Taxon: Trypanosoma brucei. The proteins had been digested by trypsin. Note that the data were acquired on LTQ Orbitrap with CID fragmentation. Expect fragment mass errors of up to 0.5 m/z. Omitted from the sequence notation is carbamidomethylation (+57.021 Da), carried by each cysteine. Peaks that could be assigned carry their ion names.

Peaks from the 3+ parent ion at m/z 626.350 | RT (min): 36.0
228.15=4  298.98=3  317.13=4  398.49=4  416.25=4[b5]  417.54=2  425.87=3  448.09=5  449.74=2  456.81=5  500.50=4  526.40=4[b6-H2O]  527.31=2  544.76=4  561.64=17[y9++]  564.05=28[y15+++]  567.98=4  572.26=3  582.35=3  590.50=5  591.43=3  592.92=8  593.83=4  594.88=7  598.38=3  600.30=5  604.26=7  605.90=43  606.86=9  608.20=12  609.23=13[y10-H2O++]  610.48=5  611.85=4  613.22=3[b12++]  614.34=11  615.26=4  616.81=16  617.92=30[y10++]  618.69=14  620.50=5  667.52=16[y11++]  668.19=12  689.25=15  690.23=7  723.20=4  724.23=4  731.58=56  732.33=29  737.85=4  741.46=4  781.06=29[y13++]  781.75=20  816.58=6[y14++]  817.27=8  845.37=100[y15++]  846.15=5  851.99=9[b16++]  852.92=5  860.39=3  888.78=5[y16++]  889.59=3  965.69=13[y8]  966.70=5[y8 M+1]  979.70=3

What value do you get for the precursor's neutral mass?
That works out to 1876.028 Da: (m/z − 1.00728) × 3.

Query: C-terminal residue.
Arginine (R)

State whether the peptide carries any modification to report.
None.

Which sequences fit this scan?
  TSGAVQVLRPSQHVLER: 0.99

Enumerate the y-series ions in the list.
y8, y9, y10, y11, y13, y14, y15 and y16.